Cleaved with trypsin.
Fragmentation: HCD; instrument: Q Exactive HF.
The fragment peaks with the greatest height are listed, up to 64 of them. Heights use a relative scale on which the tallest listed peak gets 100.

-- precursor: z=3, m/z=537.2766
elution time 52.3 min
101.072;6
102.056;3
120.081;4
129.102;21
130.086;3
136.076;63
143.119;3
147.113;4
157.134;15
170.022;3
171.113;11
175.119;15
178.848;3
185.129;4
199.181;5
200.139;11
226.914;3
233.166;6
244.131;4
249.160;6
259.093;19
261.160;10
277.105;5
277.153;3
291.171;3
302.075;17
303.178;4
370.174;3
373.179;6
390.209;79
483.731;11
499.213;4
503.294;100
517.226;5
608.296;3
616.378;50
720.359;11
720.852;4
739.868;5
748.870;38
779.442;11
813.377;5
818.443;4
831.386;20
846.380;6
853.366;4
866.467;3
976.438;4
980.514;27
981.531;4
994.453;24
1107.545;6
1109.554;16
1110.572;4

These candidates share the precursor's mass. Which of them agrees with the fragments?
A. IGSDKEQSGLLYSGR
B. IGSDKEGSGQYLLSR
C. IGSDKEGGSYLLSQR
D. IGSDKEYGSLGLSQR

(C)
Per candidate, the matched b and y ions number 6 for A, 8 for B, 15 for C and 10 for D.

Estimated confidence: high, 99%
Fragment ions:
- y1, 175.119
- y2, 303.178
- y3, 390.209
- y4, 503.294
- y5, 616.378
- y6, 779.442
- y7, 866.467
- y9, 980.514
- y10, 1109.554
- y13++, 720.359
- y14++, 748.870
- b2, 171.113
- b9, 831.386
- b10, 994.453
- b11, 1107.545
- y3-NH3, 373.179
- y14-H2O++, 739.868
- b9-H2O, 813.377
- b10-H2O, 976.438
- a2, 143.119
- DK internal, 244.131
- YL-CO internal, 249.160
- YL internal, 277.153
- imm. Q, 101.072
- imm. E, 102.056
- imm. Y, 136.076